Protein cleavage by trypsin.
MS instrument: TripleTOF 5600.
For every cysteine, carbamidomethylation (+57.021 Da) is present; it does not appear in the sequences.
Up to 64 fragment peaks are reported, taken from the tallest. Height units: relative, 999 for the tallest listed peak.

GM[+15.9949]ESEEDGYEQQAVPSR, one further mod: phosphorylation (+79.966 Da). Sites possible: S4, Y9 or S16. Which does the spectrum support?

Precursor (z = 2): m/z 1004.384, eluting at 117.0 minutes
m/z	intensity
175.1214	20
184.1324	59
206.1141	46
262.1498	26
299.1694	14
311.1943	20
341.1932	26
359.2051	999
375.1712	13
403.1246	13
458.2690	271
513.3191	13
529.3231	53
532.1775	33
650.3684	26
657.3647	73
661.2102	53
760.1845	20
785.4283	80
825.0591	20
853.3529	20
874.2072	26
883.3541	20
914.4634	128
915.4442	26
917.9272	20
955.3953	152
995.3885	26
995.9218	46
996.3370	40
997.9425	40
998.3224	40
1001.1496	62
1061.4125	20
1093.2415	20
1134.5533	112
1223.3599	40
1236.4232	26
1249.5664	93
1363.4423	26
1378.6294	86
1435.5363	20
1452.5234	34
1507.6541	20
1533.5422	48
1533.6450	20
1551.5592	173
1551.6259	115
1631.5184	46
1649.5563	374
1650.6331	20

Compatible with y10 at 1134.5533, y11 at 1249.5664 and y12 at 1378.6294: S4. Not compatible: Y9. y3 at 359.2051, y4 at 458.2690 and b14 at 1649.5563 will fit S4 but will not fit S16. The modification is assigned to S4: GM[+15.9949]ES[+79.9663]EEDGYEQQAVPSR.

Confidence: almost certain
Peaks accounted for: {"y1": 175.1214, "y2": 262.1498, "y3": 359.2051, "y4": 458.2690, "y6": 657.3647, "y7": 785.4283, "y8": 914.4634, "y10": 1134.5533, "y11": 1249.5664, "y12": 1378.6294, "y13": 1507.6541, "b7": 874.2072, "b10": 1223.3599, "b14": 1649.5563, "y3-H2O": 341.1932, "y15-H3PO4^2": 853.3529, "b4-H3PO4": 403.1246, "b5-H3PO4": 532.1775, "b6-H3PO4": 661.2102, "b9-H3PO4": 996.3370, "b13-H3PO4": 1452.5234, "parent-H3PO4^2": 955.3953, "parent-H2O^2": 995.3885, "internal QAV": 299.1694}